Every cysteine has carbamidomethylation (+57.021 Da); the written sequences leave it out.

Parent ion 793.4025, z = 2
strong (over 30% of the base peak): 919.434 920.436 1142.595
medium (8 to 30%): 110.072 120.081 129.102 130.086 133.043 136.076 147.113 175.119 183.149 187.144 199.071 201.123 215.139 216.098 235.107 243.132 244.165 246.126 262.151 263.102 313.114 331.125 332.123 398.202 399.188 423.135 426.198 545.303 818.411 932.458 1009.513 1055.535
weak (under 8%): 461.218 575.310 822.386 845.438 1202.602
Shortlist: {"QSDIPINGWAIESR": 0.99}
Formula: C69H108N20O23
Precursor error: +0.5 ppm
Explained intensity: 39%
Bond coverage: 8 of 13
From protein: Propionyl-CoA carboxylase alpha chain, mitochondrial (pcca, Q6DGE2)
Residues: 367-380
Species: Danio rerio
Precursor neutral mass: 1584.790 Da
Order not fixed by the main ion series: Q1-S2, P5-I6, G8-W9, A10-E12
Identified fragments:
175.119 → y1
262.151 → y2
575.310 → y5
818.411 → y7
932.458 → y8
1142.595 → y10
216.098 → b2
331.125 → b3
199.071 → b2-NH3
313.114 → b3-H2O
426.198 → b4-H2O

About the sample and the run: The specimen is from Danio rerio. Experimental condition: material: whole brain homogenate. Protein digestion was performed with trypsin. Acquisition was done on Q Exactive.